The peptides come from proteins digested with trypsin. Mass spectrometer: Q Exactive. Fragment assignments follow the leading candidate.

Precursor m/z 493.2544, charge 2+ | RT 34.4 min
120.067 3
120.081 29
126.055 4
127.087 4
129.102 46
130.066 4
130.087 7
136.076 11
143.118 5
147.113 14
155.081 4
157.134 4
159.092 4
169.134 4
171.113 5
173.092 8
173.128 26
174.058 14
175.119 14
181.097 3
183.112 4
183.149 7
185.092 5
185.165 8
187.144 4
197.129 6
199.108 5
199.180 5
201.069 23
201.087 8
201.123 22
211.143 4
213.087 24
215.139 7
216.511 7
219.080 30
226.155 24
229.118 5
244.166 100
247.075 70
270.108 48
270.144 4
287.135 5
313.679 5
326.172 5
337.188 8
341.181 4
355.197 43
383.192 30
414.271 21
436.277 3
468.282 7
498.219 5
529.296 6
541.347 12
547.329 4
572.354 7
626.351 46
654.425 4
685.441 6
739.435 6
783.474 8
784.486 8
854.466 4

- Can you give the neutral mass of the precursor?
  984.494 Da, where the mass equals 2 times (m/z − 1.00728).

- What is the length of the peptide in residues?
  It has 9 residues.

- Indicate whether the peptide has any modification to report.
  None.

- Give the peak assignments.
  - 147.113: y(1) +K
- 244.166: y(2) +P
- 414.271: y(4) +GL
- 529.296: y(5) +D
- 626.351: y(6) +P
- 313.679: y(6)(2+)
- 739.435: y(7) +I
- 854.466: y(8) +D
- 247.075: b(2) +MD
- 129.102: y(1)-H2O
- 130.087: y(1)-NH3
- 226.155: y(2)-H2O
- 219.080: a(2)
- 270.108: int PDG
- 326.172: int DIP
- 383.192: int IPDG

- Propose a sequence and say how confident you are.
  - MDIPDGLPK (very high)

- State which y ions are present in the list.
  y1, y2, y4, y5, y6, y7 and y8.

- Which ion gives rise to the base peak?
  m/z 244.166 is labelled y(2), which refers to the last 2 residues (PK), charge 1+.